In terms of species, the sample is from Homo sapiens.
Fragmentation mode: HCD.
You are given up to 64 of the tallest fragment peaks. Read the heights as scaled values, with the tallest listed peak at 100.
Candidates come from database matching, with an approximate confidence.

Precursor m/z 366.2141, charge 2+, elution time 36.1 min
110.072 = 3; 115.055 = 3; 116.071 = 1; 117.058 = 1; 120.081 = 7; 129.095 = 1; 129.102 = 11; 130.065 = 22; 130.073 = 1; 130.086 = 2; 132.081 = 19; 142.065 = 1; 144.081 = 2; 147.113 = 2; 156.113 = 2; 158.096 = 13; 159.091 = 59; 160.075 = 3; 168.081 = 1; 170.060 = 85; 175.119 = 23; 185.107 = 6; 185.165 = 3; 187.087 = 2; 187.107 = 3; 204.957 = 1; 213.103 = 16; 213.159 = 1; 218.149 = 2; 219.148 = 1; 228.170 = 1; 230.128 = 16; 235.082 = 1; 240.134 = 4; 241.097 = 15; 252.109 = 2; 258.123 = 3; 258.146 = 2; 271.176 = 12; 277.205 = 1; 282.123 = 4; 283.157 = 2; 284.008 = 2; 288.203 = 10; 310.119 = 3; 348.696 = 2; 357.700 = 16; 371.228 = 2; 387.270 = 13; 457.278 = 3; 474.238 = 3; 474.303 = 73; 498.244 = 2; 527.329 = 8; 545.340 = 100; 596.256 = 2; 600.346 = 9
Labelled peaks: 175.119 y1 | 288.203 y2 | 387.270 y3 | 474.303 y4 | 545.340 y5 | 258.123 b2 | 271.176 y2-NH3 | 457.278 y4-NH3 | 527.329 y5-H2O | 230.128 a2 | 357.700 precursor-NH3 2+ | 185.165 int VI-CO | 187.107 int SV | 213.159 int VI | 240.134 int ASV-H2O | 258.146 int ASV | 371.228 int ASVI | 159.091 imm W
Call: WASVIR, 0.75 or WASVLR, 0.25
I/L variants: identical fragment masses.
Observed mass: 730.414 Da